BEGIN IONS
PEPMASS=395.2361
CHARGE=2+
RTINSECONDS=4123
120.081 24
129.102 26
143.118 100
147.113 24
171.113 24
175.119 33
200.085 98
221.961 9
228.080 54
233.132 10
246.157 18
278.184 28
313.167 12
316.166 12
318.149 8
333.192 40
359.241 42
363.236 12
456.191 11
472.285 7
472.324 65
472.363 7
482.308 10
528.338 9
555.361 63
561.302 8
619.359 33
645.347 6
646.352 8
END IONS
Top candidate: GLM(ox)ILAR, secure, 99%
Mods: oxidation on M3 | Molecular formula: C34H64N10O9S | Monoisotopic mass: 788.4578 Da | Bonds covered: 5 of 6 | Source protein: DNA topoisomerase 3-alpha (TOP3A, Q13472) | Location: 469-475 | Organism: Homo sapiens | Observed mass: 788.458 Da | Peptide ends: one end was not made by the enzyme
Fragment annotation: a2+ (143.118); y4+ (472.324); y5-CH4SO+ (555.361); y3+ (359.241); y5+ (619.359); y1+ (175.119); b2+ (171.113); y2+ (246.157); precursor-CH4SO++ (363.236); b3+ (318.149)

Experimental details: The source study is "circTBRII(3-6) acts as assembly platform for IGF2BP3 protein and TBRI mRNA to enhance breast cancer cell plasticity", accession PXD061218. organism=Homo sapiens. Conditions of this sample: strain: MDA-MB-231; material: cell lysate; extract: RNA pull-down with biotinylated antisense probe, on-bead tryptic digest. The digesting enzyme was trypsin. Instrument: Orbitrap Exploris 480; fragmentation: HCD.